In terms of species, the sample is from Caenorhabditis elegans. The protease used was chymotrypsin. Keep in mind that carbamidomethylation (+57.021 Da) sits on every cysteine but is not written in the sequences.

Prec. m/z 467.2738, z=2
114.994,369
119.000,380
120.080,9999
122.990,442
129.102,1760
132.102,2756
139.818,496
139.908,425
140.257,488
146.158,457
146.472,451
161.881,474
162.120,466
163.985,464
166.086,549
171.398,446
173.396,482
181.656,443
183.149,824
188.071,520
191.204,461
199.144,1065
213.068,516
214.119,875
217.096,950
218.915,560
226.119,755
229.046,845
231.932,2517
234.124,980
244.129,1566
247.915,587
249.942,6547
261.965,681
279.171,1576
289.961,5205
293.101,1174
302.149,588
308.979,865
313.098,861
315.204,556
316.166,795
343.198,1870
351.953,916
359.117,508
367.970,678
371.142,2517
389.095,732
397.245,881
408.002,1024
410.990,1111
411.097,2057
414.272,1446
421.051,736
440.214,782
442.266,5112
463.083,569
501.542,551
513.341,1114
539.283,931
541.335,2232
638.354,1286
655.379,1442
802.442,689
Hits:
1. KDVVVNFL 99%
PTMs: none; Monoisotopic mass: 932.5331 Da; Precursor error: -0.1 ppm; Bonds covered: 6 of 7; Source protein: ATP synthase subunit alpha, mitochondrial (atp-1, Q9XXK1); Residues: 526-533; Species: Caenorhabditis elegans; Measured neutral mass: 932.533 Da
Fragment assignments:
y1 132.102
y2 279.171
b2 244.129
b3 343.198
b4 442.266
b5 541.335
b6 655.379
b7 802.442
b2-18 226.119
b6-17 638.354
a3 315.204
a4 414.272
a5 513.341
Imm-F 120.080